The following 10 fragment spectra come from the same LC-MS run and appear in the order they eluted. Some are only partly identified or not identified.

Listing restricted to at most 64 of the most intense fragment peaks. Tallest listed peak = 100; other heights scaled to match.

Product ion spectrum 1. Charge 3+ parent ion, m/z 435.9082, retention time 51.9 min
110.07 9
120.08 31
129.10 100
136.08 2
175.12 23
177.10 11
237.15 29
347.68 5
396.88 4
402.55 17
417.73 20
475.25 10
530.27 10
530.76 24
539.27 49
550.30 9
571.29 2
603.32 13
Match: VKQDFVDAARR isolated at M+1
Reliability: 0.99
Mods: none
Chemical formula: C56H93N19O17
Calculated monoisotopic mass: 1303.6997 Da
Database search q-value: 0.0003
Order taken from the database: F5-D7, A8-R10
Fragment ions: Imm-F 120.08, y1 175.12, y4++ 237.15, y10+++ 402.55, y7++ 417.73, y8++ 475.25, y9-H2O++ 530.27, y9-NH3++ 530.76, y9++ 539.27, y5-NH3 571.29, y10++ 603.32

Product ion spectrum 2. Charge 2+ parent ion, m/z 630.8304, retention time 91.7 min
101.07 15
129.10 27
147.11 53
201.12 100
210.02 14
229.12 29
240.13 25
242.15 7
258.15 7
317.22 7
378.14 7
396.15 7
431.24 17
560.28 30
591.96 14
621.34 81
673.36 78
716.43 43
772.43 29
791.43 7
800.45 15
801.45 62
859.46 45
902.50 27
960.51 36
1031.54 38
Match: EVATSVLEAGQR isolated at M+1
Reliability: 0.99
Mods: none
Chemical formula: C52H90N16O20
Calculated monoisotopic mass: 1258.6517 Da
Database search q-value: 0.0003
Order taken from the database: E1-V2, A9-R12
Fragment ions: Imm-Q 101.07, a2 201.12, b2 229.12, y4 431.24, y5 560.28, y6 673.36, y7 772.43, y8 859.46, y9 960.51, y10 1031.54

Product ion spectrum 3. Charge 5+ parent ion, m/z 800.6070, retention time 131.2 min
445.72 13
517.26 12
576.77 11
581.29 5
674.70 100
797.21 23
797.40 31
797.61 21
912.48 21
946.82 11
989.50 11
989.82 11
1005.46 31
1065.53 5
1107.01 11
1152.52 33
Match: HTKPNPMAGVQGGIVEKEAPLHASNVAIFN(deam)GETNKADR
Reliability: 0.50
Runners-up: HTKPNPMAGVQGGIVEKEAPLHASNVAIFNGETN(deam)KADR 0.05; anything else 0.45
The doubt is over which residue is modified.
Fragment ions (first sequence): y8++ 445.72, b10++ 517.26, y10++ 576.77, b11++ 581.29, p-NH3^5 797.21, p-NH3^5 13C 797.40, p-NH3^5 13C2 797.61, y28+++ 989.50, y9 1005.46, y10 1152.52

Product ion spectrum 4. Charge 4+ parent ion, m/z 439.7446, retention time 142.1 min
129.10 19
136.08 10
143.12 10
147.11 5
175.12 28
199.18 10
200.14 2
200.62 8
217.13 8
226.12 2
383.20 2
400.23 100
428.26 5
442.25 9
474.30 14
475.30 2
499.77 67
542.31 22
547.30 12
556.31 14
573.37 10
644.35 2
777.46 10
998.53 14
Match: DRLKAEGIDIPFPQR isolated at M+1
Reliability: 0.90
Mods: none
Chemical formula: C78H127N23O23
Calculated monoisotopic mass: 1753.9475 Da
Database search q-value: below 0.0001
Order taken from the database: D1-I8, P13-Q14
Fragment ions: y1 175.12, internal-KA 200.14, y3++ 200.62, internal-PQ 226.12, y3-NH3 383.20, y3 400.23, b8++ 442.25, b9++ 499.77, y4 547.30, b10++ 556.31, y5 644.35, b9 998.53

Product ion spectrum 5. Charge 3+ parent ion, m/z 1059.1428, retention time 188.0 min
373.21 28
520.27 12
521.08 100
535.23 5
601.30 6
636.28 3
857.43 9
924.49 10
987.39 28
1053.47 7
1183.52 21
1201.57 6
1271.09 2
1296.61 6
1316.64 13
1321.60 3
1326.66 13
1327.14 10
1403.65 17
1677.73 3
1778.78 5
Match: SYFHTYGMPVLTTNC(cam)SN(deam)NYGPLHFPEK
Reliability: 0.80
Runners-up: SYFHTYGMPVLTTNC(cam)SNN(deam)YGPLHFPEK 0.15; SYFHTYGMPVLTTN(deam)C(cam)SNNYGPLHFPEK 0.05
The doubt is over which residue is modified.
Fragment ions (first sequence): y3 373.21, y4 520.27, b4 535.23, y10++ 601.30, b5 636.28, y8 924.49, b8 987.39, p-NH3+++ 1053.47, b10 1183.52, b11 1296.61, y11 1316.64, y12 1403.65, y14 1677.73, y15 1778.78

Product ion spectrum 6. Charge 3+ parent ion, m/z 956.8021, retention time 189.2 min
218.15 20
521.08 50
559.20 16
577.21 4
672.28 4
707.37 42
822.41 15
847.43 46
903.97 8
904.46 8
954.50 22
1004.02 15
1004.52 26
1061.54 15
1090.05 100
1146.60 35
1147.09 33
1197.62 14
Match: SSGDETIGDVTLPAYRGDIVN(deam)GIGFDAK
Reliability: 0.90
Mods: deamidation on N21
Chemical formula: C124H194N32O46
Calculated monoisotopic mass: 2867.3825 Da
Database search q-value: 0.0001
Order taken from the database: S1-T6, P13-V20, G22-D26, A27-K28
Fragment ions: y2 218.15, b6-H2O 559.20, b6 577.21, b7-H2O 672.28, y7 707.37, y8 822.41, y16++ 847.43, y17++ 903.97, y18++ 954.50, y19++ 1004.02, y19++ 13C 1004.52, y20++ 1061.54, y21++ 1090.05, y22++ 1146.60

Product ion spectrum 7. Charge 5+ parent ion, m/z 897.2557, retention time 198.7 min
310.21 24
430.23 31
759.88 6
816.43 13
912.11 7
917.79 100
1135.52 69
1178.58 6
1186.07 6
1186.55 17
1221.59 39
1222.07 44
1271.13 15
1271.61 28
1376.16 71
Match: FINTMTQKPTVEQLVPLVATPDQDLKHHWDYLYEPDAK isolated at M+1
Reliability: 0.60
Runners-up: anything else 0.40
Fragment ions: internal-LVP 310.21, y4 430.23, b13++ 759.88, b14++ 816.43, y23+++ 917.79, y18++ 1135.52, y19++ 1186.07, y20++ 1221.59, y21++ 1271.13, y23++ 1376.16

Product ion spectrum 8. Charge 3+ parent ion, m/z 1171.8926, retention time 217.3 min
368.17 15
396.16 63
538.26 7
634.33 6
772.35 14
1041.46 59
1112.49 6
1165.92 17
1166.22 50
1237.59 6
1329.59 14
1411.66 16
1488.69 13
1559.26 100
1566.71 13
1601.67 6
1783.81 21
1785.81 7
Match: ATDHIAGMHAMIQTLIDKGYAYAPGN(deam)GDVYYR
Reliability: 0.60
Runners-up: anything else 0.40
Fragment ions: b5 538.26, y6 772.35, y9 1041.46, y10 1112.49, p-NH3+++ 1166.22, y12-NH3 1329.59, y27++ 1488.69, y14 1566.71

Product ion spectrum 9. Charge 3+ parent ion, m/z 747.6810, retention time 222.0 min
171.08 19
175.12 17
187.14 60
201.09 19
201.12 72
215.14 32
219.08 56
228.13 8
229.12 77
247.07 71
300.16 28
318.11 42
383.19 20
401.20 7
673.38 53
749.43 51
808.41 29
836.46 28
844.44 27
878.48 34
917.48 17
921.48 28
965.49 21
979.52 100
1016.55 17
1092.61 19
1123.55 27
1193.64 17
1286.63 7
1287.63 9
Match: DMAMGFTSIYSAEYGDQLLK isolated at M+1
Reliability: 0.90
Mods: none
Chemical formula: C99H150N22O33S2
Calculated monoisotopic mass: 2239.0177 Da
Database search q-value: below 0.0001
Order taken from the database: D1-M2, M4-I9, S11-A12, G15-Q17, L18-K20
Fragment ions: y3++ 187.14, a2 219.08, b2 247.07, b3 318.11, y6 673.38, y7 836.46, y8 965.49, y10 1123.55, y11 1286.63, y11 13C 1287.63

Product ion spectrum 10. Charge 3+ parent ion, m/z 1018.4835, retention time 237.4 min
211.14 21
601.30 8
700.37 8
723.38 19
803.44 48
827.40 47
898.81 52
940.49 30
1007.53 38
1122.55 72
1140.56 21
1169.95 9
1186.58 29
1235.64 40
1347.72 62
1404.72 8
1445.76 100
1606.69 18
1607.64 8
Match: AQHYDLVLMDC(cam)EMPILDGFSATQQLR isolated at M+2
Reliability: 0.90
Mods: carbamidomethylation on C11
Chemical formula: C132H207N35O42S3
Calculated monoisotopic mass: 3050.4300 Da
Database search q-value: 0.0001
Order taken from the database: A1-V7, M9-D10, C11-M13, P14-I15, G18-F19, S20-R26
Fragment ions: internal-PI 211.14, y13++ 723.38, y7 803.44, b7 827.40, b8 940.49, y9 1007.53, y10 1122.55, b10 1186.58, y11 1235.64, y13 1445.76, b13 1606.69

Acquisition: The material is from Pseudomonas putida KT2440. The sample: strain: PaW85 (KT2440 isogenic); material: whole cells; genotype: truA deletion; medium: M9 glucose + casamino acids; time: mid-log phase. The protease used was trypsin. Acquisition was done on LTQ Orbitrap XL.